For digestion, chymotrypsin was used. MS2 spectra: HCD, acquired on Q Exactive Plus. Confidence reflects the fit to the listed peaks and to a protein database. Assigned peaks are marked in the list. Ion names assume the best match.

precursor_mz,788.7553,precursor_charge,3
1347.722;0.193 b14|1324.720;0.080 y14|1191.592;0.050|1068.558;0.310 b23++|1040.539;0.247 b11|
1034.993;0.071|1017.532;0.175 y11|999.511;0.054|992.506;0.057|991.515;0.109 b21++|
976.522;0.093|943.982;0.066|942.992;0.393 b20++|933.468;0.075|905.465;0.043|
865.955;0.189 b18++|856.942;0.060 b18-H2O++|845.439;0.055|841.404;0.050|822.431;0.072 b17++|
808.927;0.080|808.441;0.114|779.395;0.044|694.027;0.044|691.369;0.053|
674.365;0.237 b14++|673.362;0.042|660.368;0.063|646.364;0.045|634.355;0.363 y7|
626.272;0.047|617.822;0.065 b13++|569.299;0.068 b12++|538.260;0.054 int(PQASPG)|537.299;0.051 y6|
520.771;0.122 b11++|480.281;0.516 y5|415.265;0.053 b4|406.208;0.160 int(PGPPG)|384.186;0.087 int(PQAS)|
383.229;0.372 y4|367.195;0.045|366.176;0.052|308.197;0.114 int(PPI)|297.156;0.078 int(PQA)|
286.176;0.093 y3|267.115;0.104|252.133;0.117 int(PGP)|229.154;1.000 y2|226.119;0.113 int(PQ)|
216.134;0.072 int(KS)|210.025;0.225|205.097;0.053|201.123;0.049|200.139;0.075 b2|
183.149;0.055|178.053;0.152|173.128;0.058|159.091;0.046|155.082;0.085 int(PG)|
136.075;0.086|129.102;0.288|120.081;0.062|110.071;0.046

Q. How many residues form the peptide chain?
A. Residue count: 25.

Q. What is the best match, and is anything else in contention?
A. {"AKSKPGSTGPEPPIPQASPGPPGPL": 0.99}